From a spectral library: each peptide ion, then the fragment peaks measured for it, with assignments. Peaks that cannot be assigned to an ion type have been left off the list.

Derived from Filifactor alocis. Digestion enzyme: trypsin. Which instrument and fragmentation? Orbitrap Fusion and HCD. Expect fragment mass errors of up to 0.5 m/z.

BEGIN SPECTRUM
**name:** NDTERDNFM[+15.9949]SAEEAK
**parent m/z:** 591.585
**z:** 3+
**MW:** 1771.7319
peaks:
147.09 : 21% <y1>, 217.98 : 46% <y2>, 230.02 : 30% <b2>
391.26 : 24% <y7^2>, 423.21 : 16% <b7^2>, 442.07 : 13% <b4-H2O>
464.62 : 24% <y8^2>, 616.30 : 14% <b5 or y6-H2O>, 634.38 : 67% <y6>
635.30 : 24% <y6 isotope>, 721.85 : 34% <y12^2>, 772.67 : 100% <y13^2>
781.29 : 38% <y7>, 830.28 : 38% <y14^2>, 845.28 : 32% <b7>
END SPECTRUM
Confidence in the match: firm, 99%